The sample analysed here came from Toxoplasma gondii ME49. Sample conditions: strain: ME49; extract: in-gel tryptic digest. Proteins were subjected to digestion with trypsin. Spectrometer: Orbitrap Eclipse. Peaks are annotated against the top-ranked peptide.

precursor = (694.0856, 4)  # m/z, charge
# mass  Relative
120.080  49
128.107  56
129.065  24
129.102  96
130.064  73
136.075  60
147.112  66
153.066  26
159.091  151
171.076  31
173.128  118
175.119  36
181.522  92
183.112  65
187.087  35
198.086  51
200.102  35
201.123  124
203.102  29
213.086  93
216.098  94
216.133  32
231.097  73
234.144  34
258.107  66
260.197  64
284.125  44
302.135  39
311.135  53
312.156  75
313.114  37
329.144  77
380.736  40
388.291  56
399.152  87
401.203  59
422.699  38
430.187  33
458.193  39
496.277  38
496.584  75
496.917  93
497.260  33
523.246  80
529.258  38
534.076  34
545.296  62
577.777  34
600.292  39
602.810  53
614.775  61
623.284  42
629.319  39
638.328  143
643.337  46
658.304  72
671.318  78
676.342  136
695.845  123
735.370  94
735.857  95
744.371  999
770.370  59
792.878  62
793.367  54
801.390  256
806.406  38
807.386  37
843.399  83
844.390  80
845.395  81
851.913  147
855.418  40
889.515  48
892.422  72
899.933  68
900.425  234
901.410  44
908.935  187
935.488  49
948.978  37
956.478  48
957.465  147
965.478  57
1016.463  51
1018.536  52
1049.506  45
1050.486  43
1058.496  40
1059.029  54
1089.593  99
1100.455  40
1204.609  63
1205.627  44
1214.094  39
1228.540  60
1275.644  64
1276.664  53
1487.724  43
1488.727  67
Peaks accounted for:
129.102: y1-H2O
147.112: y1
159.091: immonium W
173.128: a2
183.112: b2-H2O
198.086: int(NT-H2O)
200.102: int(AQ)
201.123: b2
203.102: int(TE-CO)
213.086: int(PD)
216.098: int(NT)
231.097: int(TE)
258.107: int(QE)
260.197: y2
284.125: int(PDA)
302.135: int(TEA)
311.135: int(EAQ-H2O)
312.156: b3-H2O
329.144: int(EAQ)
380.736: y6²⁺
388.291: y3
399.152: int(PDAD)
401.203: b4
496.584: y13³⁺
496.917: y13³⁺ isotope
529.258: b5
545.296: y9²⁺
602.810: y10²⁺
629.319: y11-H2O²⁺
638.328: y11²⁺
658.304: b6
695.845: y12²⁺
735.370: y13-H2O²⁺
735.857: y13-NH3²⁺
744.371: y13²⁺
792.878: y14-NH3²⁺
801.390: y14²⁺
843.399: y15-NH3²⁺
844.390: b7
845.395: b7 isotope
851.913: y15²⁺
889.515: y7
899.933: y16-H2O²⁺
900.425: y16-NH3²⁺
908.935: y16²⁺
956.478: y17-H2O²⁺
957.465: b8
965.478: y17²⁺
1018.536: y8
1049.506: y18-H2O²⁺
1089.593: y9
1204.609: y10
1275.644: y11
1487.724: y13
1488.727: y13 isotope
Peptide call: VTEAQEWLNTNPDADAEETRDKLK
Assignment confidence: 99%
Monoisotopic mass: 2772.3202 Da
Precursor mass error: -2.5 ppm
Share of listed intensity explained: 72%
Cleavages seen: 19 of 23
From protein: Chaperonin protein BiP (TGME49_311720, A0A125YJG5)
Position in protein: 605-628
Protein's organism: Toxoplasma gondii
Neutral mass: 2772.313 Da
Order taken from the database: V1-T2, E3-A4, T19-D21